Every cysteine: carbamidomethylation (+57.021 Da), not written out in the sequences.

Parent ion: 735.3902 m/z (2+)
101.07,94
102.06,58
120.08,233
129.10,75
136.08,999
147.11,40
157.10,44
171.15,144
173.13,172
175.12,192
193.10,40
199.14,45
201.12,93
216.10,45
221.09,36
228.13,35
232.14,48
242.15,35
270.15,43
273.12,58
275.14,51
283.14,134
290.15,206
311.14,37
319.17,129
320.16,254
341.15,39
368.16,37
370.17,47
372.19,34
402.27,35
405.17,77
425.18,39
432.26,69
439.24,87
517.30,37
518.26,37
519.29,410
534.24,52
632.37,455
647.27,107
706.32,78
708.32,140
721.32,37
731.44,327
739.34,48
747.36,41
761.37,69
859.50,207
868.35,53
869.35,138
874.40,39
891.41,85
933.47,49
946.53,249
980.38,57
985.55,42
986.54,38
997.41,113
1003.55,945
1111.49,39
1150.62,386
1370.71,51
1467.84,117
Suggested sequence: VGYFGSQVISLSGR
Assignment confidence: 99%
Modified residues: none
Calculated monoisotopic mass: 1468.7674 Da
Backbone bonds with an ion: 13 of 13
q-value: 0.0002
Taxon: Trypanosoma brucei
Order not fixed by the main ion series: none
Matched peaks: {"imm Y": 136.08, "y10": 1003.55, "y6": 632.37, "y5": 519.29, "y11": 1150.62, "y7": 731.44, "b3": 320.16, "y9": 946.53, "imm F": 120.08, "y8": 859.50, "y1": 175.12, "int. IS-CO": 173.13, "int. YF-CO": 283.14, "y3": 319.17, "imm Q": 101.07, "int. IS": 201.12, "a2": 129.10, "y4": 432.26, "int. GSQ": 273.12, "y13": 1370.71, "y2": 232.14, "b7": 739.34, "int. SQ": 216.10, "b2": 157.10, "y10-H2O": 985.55, "int. GY-CO": 193.10, "int. GYFG": 425.18, "int. GYF": 368.16, "int. YF": 311.14, "int. GY": 221.09, "int. QV": 228.13, "int. GSQV": 372.19}

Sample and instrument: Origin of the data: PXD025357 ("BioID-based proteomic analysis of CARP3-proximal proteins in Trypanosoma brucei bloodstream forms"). Taxonomy: Trypanosoma brucei. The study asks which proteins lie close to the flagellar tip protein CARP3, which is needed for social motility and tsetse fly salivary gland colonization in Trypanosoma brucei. Conditions of this sample: material: cells; time: bloodstream form. Proteins were cut into peptides with trypsin. Spectra from Q Exactive. Note that fragments of known charge are reported as if singly charged.